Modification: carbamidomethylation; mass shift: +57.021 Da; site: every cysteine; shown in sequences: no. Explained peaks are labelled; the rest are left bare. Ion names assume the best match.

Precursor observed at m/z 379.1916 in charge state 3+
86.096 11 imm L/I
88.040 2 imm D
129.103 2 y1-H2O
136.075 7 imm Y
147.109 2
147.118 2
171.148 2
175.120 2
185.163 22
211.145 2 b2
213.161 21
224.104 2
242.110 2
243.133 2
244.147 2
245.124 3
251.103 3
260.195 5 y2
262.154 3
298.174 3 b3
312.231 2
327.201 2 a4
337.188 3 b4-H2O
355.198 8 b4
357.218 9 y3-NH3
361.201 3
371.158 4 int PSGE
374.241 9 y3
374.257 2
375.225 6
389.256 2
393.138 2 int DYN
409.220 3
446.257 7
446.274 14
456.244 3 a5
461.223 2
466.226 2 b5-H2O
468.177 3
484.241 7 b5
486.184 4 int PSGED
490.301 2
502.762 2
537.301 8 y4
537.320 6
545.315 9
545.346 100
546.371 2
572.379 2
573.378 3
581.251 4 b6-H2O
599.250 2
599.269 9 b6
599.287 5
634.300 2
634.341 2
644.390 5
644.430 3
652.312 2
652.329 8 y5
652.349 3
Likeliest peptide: LPSGEDYNLK 99%
Modified residues: none; Formula: C50H78N12O18; Mass error: -2.4 ppm; Bond coverage: 7 of 9; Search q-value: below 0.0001; Source protein: Protein SGT1 homolog (SUGT1, Q9Y2Z0); Residues: 212-221

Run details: The sample originates from Homo sapiens. Sample conditions: material: induced pluripotent stem cells; strain: 32R1-P32. Digestion enzyme: trypsin. The instrument in this experiment was TripleTOF 5600.